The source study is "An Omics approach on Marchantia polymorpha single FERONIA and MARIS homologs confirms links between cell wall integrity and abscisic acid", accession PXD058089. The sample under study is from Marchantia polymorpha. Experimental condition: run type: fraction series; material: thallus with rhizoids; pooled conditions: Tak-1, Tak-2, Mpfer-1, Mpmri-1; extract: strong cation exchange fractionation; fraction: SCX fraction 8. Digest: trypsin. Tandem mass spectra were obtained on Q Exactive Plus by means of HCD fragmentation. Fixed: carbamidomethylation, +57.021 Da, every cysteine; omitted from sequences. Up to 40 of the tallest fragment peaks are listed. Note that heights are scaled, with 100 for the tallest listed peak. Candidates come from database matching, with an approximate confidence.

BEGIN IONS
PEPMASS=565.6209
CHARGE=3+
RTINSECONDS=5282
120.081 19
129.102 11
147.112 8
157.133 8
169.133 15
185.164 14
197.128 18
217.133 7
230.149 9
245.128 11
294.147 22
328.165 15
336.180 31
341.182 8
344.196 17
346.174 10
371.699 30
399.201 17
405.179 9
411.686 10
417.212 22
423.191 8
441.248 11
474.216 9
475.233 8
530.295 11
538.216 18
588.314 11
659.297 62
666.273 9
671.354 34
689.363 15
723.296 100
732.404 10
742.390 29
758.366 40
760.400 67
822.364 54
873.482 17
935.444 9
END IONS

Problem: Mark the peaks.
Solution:
y6: 723.296
b7: 760.400
y6-CH4SO: 659.297
y7: 822.364
y7-CH4SO: 758.366
b6-H2O: 671.354
b7-H2O: 742.390
y2: 294.147
int(PFTA): 417.212
imm F: 120.081
b2: 197.128
y4: 538.216
b3: 344.196
b8: 873.482
b6: 689.363
a2: 169.133
int(PFT-H2O): 328.165
y1-H2O: 129.102
b5: 588.314
b4: 441.248
int(PFTAI): 530.295
int(FP): 245.128
int(PFT): 346.174
y7++: 411.686
a7: 732.404
y5: 666.273
y4-CH4SO: 474.216
y2-CH4SO: 230.149
y3-H2O: 405.179
y8: 935.444
y3: 423.191
y1: 147.112
int(FP-CO): 217.133

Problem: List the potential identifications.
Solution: PVFPFTAIVGQDEM(ox)K (confidence 99%)

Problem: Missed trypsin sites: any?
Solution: No site was missed.

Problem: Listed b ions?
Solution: b2, b3, b4, b5, b6, b7 and b8.

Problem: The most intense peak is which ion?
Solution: The ion observed at m/z 723.296 is y6. It represents the last 6 residues (GQDEMK), charge 1+.